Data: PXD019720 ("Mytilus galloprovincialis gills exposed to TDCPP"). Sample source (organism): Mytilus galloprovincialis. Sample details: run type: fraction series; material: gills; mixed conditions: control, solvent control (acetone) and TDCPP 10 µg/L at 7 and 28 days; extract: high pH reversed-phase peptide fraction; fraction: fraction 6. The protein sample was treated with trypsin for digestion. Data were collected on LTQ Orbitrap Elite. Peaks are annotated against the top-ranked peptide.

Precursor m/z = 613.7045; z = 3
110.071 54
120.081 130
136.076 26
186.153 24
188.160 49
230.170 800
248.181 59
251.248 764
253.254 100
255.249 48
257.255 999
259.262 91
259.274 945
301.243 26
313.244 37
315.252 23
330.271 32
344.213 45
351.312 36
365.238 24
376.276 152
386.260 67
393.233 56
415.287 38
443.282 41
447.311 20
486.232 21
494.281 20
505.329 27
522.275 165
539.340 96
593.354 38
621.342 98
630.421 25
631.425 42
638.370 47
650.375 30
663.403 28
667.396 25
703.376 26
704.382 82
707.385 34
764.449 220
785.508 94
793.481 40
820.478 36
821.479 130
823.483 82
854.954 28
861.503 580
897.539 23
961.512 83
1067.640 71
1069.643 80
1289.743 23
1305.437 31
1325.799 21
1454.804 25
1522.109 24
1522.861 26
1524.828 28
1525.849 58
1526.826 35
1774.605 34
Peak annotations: 136.076: immonium Y, 230.170: cleaved tag, 365.238: a_1, 376.276: y_1, 393.233: b_1, 486.232: internal PPQY, 494.281: a_2, 522.275: b_2, 539.340: y_2, 593.354: a_3, 621.342: b_3, 650.375: y_3-NH3, 667.396: y_3, 764.449: y_4, 861.503: y_5
Candidates, best first:
- [TMT6plex]-YEVK[TMT6plex]PPQYK[TMT6plex] (prob. 99%)
Mods: a TMT 6/10/11-plex tag on the N-terminus, a TMT 6/10/11-plex tag on K4 and a TMT 6/10/11-plex tag on K9
Calculated monoisotopic mass: 1838.0911 Da
Mass error: +0.3 ppm
Matched intensity: 32%
Bonds covered: 8 of 8